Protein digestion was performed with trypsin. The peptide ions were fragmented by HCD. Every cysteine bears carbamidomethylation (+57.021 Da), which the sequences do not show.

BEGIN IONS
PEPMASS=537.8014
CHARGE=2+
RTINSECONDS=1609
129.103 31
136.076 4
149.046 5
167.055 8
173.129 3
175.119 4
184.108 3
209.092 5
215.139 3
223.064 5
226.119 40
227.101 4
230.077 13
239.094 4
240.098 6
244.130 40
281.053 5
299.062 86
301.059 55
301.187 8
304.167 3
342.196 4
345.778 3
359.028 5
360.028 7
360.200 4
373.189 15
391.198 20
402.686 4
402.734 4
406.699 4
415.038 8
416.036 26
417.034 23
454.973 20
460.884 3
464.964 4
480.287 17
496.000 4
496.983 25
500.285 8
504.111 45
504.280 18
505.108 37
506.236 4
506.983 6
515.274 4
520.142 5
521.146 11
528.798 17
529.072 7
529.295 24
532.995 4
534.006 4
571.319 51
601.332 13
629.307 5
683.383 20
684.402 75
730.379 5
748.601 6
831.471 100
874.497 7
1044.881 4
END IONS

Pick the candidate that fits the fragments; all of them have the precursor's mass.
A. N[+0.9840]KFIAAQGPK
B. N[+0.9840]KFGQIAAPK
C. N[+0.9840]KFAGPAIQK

N[+0.9840]KFIAAQGPK, choice A.

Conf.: secure
Peak assignments: 831.471 = y(8); 684.402 = y(7); 571.319 = y(6); 226.119 = b(2)-H2O; 244.130 = b(2); 129.103 = y(1)-H2O; 391.198 = b(3); 504.280 = b(4); 480.287 = y(9)++; 528.798 = parent-H2O++; 373.189 = b(3)-H2O; 500.285 = y(5); 301.187 = y(3); 227.101 = b(2)-NH3